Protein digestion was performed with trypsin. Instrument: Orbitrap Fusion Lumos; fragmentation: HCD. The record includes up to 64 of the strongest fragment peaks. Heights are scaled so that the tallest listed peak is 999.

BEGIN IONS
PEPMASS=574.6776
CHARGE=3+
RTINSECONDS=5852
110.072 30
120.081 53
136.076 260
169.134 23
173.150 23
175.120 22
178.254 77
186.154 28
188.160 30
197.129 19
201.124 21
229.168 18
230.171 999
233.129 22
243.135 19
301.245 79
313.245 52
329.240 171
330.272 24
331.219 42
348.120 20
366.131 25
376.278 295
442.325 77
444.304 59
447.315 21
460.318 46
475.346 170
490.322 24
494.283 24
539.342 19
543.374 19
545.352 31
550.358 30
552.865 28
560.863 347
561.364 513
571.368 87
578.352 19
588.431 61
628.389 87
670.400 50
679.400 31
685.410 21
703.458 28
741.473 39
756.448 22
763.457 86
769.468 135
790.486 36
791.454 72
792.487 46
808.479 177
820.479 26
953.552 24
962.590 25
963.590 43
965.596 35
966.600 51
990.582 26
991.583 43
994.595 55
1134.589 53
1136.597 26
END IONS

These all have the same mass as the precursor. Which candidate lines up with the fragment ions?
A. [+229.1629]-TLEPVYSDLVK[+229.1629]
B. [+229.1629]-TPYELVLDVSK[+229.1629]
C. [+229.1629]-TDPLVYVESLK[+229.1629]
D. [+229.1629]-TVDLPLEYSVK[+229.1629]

A = [+229.1629]-TLEPVYSDLVK[+229.1629]. Totals of matched b and y ions: 11 for A, 3 for B, 2 for C and 3 for D.

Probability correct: 99%
Fragment matches: 136.076: Imm-Y | 230.171: cleaved tag | 331.219: b1 | 348.120: internal YSD-H2O | 366.131: internal YSD | 376.278: y1 | 444.304: b2 | 475.346: y2 | 545.352: a3 | 588.431: y3 | 670.400: b4 | 703.458: y4 | 741.473: a5 | 769.468: b5 | 790.486: y5 | 953.552: y6 | 1134.589: b8